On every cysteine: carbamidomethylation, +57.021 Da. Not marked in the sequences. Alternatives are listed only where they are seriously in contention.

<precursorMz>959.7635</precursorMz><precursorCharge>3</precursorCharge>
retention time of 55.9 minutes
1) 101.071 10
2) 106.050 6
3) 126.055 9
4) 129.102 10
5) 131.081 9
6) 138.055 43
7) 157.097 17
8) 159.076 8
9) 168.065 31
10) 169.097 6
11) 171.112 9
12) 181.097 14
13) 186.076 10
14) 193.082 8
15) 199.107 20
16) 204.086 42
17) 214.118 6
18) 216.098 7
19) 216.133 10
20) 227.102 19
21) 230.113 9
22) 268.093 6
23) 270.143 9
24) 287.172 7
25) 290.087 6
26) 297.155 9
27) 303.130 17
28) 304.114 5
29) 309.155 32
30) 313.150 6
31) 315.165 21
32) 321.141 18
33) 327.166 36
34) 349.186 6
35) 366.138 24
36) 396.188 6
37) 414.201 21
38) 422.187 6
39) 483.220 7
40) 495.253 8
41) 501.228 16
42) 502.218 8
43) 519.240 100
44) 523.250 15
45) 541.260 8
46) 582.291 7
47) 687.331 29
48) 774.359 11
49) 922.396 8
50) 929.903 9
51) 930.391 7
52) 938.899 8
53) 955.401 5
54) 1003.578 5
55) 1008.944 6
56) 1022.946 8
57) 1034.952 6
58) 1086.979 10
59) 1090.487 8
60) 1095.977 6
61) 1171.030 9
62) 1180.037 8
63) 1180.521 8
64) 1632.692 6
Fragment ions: y5 519.24 | PTQ internal 327.17 | PTQ-H2O internal 309.16 | y7 687.33 | b4 315.17 | PTQS internal 414.20 | TP internal 199.11 | PE internal 227.10 | y3 321.14 | y3-H2O 303.13 | b2 157.10 | y5-H2O 501.23 | b6-H2O 523.25 | TP-H2O internal 181.10 | y8 774.36 | a2 129.10 | b23-H2O(2+) 1086.98 | immonium Q 101.07 | TQ internal 230.11 | b25-H2O(2+) 1171.03 | b4-H2O 297.16 | GT-CO internal 131.08 | TP-CO internal 171.11 | APT internal 270.14 | GT internal 159.08 | b6 541.26 | y2 193.08 | PAPTQ internal 495.25 | y5-NH3 502.22 | b25(2+) 1180.04 | TN internal 216.10 | PAPTQS internal 582.29 | a4 287.17 | b3 214.12 | b23(2+) 1095.98 | y4 422.19 | y1 106.05 | b16 1632.69 | PA internal 169.10 | PTN internal 313.15 | y3-NH3 304.11
Top hit: GVGTPEPTNSAEEPEHAANGSASPAPTQSS
Certainty: 0.90
Other possibilities: -
Modified residues: none
Explained intensity: 68%
Backbone bonds with an ion: 12 of 29
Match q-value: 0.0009
Residues the ladder does not order: G1-V2, P5-E6, P7-H16, A17-A22, P24-A25

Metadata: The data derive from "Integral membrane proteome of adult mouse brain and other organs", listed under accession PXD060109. Species: Mus musculus. Membrane preparations extracted with 100 mM Na2CO3 pH 11, pellets solubilized in ComplexioLyte91, short SDS-PAGE, in-gel tryptic digestion; nanoLC C18 reversed-phase, LTQ Orbitrap XL (also Q Exactive HF-X), label-free quantification. Conditions of this sample: genotype: wild type; material: lung; extract: integral membrane fraction (carbonate-extracted); time: adult. Peptides were produced with trypsin as the protease.